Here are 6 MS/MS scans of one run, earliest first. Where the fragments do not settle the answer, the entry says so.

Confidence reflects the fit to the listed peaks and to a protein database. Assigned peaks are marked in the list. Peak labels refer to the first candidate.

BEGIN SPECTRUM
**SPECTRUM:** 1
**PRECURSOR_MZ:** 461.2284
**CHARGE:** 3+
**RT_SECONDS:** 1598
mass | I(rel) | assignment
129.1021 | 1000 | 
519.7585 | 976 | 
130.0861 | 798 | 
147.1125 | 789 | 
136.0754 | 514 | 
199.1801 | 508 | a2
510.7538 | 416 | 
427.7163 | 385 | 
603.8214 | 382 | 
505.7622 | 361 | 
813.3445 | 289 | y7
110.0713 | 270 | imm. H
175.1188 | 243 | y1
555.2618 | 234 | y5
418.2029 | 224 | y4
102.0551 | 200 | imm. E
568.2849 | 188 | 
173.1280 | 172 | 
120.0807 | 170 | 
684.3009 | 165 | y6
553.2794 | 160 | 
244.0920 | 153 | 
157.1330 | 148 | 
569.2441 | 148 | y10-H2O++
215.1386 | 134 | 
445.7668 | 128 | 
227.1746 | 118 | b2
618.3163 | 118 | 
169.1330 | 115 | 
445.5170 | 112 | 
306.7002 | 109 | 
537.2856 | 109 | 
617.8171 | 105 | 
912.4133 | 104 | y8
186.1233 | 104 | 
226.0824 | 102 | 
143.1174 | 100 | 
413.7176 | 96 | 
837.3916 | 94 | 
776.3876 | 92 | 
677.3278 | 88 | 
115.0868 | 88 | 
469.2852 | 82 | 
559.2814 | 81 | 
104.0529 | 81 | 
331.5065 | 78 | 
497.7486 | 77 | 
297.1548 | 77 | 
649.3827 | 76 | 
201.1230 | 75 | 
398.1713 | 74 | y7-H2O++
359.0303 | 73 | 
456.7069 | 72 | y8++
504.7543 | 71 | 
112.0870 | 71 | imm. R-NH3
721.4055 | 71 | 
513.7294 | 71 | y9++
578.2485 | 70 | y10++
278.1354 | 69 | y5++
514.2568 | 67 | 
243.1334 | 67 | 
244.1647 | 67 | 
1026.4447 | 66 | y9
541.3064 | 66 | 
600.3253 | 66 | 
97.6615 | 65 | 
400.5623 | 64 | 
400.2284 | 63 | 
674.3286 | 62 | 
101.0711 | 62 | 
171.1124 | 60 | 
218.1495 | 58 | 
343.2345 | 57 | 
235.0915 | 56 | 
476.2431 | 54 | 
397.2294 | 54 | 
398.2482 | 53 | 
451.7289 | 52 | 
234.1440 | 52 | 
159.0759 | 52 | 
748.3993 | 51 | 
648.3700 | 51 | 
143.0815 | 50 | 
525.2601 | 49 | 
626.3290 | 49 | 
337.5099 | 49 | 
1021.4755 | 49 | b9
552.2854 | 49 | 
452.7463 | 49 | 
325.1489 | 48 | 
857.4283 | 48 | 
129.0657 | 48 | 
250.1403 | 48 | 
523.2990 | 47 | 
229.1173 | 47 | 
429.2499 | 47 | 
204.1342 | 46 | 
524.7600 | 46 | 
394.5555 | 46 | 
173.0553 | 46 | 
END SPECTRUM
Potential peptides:
- IIENVEEHGGER (99%)
Mods: none; Neutral mass: 1380.663 Da

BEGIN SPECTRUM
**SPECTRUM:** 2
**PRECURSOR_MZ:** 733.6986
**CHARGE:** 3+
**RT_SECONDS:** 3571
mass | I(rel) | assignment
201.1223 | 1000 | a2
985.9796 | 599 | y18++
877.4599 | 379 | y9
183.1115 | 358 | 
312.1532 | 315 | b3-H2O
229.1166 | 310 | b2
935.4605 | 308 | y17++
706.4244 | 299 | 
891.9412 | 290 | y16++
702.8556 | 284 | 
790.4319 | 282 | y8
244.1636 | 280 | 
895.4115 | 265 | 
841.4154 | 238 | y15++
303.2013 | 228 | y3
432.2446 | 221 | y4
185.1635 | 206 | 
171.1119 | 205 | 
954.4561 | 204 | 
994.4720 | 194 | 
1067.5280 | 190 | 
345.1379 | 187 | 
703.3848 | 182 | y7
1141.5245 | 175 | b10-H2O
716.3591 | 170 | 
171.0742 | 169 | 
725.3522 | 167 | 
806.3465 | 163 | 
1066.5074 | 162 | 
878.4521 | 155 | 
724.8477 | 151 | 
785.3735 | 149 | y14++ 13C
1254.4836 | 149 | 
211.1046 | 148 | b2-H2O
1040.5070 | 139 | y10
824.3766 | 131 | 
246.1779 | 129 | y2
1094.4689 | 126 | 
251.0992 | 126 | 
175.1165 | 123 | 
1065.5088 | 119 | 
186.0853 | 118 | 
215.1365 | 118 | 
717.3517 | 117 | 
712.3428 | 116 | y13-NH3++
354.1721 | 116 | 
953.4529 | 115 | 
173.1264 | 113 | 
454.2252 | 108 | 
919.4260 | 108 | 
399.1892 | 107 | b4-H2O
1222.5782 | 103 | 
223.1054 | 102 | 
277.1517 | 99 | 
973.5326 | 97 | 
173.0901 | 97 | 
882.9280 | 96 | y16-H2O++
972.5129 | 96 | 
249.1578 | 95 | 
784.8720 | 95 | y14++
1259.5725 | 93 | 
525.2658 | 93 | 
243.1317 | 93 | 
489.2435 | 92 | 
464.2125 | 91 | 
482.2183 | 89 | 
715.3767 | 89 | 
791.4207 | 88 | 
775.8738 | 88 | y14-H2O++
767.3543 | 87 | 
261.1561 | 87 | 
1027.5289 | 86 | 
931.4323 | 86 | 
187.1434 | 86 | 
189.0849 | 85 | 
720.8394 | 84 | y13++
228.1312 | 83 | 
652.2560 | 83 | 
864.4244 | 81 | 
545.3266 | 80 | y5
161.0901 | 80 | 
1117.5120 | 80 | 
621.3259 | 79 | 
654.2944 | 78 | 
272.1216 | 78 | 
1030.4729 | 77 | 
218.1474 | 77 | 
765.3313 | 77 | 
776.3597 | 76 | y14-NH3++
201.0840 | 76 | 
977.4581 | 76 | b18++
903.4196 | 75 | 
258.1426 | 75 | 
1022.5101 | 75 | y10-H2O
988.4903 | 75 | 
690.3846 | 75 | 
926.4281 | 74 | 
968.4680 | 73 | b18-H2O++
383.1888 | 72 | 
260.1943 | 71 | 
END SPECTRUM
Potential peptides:
- EVTSTIQRDQ[Deamidated]YSSGTIQ[Deamidated]GVK (55%)
- EVTSTIQ[Deamidated]RDQYSSGTIQ[Deamidated]GVK (45%)
Neutral mass: 2198.074 Da

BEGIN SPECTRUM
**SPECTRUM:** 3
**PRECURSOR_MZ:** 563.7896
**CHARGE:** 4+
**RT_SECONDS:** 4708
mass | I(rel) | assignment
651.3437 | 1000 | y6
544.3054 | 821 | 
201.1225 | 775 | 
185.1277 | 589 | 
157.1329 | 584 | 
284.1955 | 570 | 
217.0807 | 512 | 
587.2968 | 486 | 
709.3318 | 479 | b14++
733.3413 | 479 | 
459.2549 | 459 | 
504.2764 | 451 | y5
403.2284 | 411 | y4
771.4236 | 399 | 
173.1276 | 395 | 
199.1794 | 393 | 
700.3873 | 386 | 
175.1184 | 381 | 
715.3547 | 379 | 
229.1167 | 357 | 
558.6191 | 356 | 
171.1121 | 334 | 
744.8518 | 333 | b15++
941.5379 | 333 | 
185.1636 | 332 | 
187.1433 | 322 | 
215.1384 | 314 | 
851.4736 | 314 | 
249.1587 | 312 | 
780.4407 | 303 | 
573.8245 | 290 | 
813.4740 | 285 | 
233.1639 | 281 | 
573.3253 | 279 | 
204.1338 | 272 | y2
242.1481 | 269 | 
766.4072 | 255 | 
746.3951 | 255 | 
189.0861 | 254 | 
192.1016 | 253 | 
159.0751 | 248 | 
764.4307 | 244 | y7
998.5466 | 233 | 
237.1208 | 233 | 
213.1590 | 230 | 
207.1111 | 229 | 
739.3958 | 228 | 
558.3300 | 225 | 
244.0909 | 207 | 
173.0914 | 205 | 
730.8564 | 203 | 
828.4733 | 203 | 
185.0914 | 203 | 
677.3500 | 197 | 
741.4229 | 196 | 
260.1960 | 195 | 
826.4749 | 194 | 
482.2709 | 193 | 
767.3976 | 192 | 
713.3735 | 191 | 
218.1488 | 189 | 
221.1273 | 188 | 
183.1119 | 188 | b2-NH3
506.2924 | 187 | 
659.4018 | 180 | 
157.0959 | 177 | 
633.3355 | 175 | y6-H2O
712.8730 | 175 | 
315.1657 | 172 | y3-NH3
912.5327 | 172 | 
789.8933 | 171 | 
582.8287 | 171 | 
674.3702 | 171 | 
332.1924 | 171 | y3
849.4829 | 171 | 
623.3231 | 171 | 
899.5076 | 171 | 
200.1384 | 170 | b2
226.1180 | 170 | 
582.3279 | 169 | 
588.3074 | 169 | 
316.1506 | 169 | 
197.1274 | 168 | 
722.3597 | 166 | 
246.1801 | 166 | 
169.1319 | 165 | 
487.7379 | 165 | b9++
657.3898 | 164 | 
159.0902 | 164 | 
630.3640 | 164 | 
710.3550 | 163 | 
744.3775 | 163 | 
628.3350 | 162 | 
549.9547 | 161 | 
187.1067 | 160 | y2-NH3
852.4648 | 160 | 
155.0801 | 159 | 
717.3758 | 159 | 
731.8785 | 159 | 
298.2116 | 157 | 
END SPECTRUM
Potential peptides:
- KAGM[Oxidation]ERGDLLSAN[Deamidated]GAIFTAQGK (40%)
Neutral mass: 2251.129 Da

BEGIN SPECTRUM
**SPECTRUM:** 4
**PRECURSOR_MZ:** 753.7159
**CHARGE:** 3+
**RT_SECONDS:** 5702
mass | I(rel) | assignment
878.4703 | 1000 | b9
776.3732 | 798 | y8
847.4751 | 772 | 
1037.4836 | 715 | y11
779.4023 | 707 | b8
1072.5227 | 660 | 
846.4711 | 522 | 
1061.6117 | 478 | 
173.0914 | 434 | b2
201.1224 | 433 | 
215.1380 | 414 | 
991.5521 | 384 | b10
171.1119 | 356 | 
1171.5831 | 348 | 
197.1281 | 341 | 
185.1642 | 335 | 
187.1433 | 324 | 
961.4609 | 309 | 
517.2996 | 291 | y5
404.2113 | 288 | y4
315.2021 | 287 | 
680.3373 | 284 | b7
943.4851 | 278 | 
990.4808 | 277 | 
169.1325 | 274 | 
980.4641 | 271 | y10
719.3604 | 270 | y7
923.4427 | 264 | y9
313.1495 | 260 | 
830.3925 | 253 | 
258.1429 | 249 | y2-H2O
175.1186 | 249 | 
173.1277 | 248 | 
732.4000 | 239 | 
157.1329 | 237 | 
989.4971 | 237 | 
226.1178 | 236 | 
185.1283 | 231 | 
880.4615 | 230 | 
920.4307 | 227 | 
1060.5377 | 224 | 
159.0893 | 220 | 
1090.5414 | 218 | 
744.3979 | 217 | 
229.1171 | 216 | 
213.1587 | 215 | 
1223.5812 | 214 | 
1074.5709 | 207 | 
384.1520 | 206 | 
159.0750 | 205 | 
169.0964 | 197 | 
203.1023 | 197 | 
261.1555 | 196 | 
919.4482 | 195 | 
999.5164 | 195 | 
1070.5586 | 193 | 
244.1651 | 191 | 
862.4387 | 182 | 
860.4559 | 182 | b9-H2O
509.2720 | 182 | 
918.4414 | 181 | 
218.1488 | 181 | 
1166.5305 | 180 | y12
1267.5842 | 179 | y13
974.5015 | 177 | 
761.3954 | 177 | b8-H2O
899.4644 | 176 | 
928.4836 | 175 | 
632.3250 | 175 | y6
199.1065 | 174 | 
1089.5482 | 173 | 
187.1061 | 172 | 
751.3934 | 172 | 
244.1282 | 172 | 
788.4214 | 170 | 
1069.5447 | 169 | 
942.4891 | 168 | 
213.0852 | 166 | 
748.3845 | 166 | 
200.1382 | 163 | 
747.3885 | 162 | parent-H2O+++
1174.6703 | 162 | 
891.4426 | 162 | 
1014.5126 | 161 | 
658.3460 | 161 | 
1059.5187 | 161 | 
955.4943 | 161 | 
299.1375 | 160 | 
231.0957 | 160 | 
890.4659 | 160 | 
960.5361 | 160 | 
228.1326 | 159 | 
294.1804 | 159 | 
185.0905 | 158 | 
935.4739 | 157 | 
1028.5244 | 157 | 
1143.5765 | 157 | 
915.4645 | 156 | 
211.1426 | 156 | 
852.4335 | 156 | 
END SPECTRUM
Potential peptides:
- TALAHADVVLTEGGFGSDLGAEK at M+1 (98%)
Mods: none; Neutral mass: 2258.126 Da (M+1 peak)

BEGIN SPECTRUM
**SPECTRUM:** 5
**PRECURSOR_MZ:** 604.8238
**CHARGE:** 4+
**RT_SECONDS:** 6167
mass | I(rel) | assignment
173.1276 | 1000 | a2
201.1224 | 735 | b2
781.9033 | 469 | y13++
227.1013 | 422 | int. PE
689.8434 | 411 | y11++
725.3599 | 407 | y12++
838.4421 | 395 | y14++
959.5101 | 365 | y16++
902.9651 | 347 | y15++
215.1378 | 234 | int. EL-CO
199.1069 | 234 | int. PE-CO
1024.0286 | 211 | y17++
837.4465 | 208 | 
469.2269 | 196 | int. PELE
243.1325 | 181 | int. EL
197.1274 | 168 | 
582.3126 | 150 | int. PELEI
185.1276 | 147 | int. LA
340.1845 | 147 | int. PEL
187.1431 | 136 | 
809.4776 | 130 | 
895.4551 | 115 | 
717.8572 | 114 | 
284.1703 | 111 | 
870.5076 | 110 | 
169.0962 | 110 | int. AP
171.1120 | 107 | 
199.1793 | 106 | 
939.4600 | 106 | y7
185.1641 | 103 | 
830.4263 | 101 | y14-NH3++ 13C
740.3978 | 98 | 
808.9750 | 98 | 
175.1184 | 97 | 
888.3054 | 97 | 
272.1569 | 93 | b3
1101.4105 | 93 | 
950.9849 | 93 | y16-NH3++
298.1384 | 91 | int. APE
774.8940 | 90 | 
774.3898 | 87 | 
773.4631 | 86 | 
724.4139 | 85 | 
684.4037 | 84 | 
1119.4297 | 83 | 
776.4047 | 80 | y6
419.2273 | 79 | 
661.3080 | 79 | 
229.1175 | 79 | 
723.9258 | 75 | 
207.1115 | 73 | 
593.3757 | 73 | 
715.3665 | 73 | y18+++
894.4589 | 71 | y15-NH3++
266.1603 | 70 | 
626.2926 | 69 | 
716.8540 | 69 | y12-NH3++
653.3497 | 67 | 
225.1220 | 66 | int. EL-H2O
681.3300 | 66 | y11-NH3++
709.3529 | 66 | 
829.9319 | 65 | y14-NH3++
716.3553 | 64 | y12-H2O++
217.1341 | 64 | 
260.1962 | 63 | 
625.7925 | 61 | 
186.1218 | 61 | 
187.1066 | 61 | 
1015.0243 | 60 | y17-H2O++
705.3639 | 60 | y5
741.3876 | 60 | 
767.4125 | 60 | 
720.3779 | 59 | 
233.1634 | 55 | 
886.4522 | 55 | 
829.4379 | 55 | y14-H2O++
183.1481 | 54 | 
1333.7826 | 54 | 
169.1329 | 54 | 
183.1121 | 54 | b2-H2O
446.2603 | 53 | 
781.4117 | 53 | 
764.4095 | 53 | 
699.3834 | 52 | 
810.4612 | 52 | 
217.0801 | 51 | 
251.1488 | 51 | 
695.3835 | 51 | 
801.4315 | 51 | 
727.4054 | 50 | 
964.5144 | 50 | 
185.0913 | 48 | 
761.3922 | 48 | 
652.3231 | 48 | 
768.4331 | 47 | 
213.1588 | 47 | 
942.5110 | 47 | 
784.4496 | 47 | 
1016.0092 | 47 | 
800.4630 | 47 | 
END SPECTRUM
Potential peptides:
- SLAPELEIIAPARDYAWTRDK at M+1 (99%)
Mods: none; Neutral mass: 2415.266 Da (M+1 peak)

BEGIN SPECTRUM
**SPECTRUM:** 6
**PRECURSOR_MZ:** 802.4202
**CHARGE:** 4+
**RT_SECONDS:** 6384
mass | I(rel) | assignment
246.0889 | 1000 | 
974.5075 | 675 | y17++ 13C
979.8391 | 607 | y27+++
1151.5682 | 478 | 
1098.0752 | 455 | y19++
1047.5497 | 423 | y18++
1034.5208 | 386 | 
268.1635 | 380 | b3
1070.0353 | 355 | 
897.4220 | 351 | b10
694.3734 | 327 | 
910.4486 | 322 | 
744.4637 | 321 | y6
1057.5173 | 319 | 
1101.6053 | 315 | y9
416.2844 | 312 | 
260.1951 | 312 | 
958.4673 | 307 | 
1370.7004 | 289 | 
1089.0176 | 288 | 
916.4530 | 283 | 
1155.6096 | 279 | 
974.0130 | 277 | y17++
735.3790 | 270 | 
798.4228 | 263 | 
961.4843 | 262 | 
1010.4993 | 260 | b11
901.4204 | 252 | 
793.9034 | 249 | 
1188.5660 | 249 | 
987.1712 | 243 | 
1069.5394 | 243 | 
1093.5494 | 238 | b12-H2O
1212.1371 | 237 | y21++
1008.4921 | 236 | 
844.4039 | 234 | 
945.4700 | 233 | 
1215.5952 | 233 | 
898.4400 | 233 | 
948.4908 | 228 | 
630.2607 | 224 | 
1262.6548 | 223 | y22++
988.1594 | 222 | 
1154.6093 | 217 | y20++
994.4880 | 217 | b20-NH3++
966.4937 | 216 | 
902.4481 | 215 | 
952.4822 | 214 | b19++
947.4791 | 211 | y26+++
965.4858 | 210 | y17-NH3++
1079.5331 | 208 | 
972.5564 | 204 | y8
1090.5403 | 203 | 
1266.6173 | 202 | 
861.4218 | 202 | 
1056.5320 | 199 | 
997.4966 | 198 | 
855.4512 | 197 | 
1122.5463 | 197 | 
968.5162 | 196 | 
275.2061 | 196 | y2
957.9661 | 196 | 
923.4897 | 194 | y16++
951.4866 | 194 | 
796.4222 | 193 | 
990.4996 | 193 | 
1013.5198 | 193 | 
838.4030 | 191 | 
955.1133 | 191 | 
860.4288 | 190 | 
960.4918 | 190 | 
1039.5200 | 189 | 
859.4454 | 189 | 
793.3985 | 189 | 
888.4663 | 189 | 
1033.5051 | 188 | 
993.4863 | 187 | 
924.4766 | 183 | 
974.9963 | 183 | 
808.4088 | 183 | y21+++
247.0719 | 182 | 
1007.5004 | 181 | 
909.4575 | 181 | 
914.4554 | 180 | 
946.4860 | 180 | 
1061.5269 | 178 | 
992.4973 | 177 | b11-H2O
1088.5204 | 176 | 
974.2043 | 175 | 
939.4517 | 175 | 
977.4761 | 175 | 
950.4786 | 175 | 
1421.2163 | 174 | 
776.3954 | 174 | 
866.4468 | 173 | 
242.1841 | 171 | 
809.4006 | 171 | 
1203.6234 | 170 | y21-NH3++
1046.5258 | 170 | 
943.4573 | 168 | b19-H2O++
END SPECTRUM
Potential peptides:
- APVPTGSATDLTFTASRETTVEEVNEILKK at M+2 (90%)
Mods: none; Neutral mass: 3205.652 Da (M+2 peak)

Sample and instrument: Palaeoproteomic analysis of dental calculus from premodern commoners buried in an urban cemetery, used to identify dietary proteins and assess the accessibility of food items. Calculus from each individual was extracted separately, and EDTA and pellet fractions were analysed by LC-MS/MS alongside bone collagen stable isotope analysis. The sample: organism: Homo sapiens; material: dental calculus (archaeological). The sample was digested using trypsin. The measurements used Q Exactive Plus as the mass spectrometer and HCD for fragmentation.